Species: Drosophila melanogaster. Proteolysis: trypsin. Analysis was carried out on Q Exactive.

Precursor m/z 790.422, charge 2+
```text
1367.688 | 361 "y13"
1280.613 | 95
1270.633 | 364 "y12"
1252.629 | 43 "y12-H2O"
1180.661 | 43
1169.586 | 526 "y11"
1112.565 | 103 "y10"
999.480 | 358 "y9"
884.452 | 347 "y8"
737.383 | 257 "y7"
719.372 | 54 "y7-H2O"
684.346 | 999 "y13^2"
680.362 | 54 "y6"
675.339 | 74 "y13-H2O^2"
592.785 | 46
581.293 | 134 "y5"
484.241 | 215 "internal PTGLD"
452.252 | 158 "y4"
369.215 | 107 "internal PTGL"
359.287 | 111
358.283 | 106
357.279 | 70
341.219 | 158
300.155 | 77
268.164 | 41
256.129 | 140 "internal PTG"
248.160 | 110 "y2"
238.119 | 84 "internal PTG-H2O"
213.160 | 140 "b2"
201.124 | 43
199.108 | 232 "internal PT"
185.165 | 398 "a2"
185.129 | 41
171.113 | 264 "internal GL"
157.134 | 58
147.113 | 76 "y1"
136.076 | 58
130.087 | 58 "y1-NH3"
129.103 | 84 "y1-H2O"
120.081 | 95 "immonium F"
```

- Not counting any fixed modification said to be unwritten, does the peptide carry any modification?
  Nope.

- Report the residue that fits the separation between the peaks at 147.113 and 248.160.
  gap=101.047; residue=threonine (T); residue mass=101.048

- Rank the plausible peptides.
  LVPTGLDFGVEGFTK
Match probability: 99%

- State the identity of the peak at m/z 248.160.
  The m/z 248.160 peak is y2, meaning the last 2 residues (TK), charge 1+.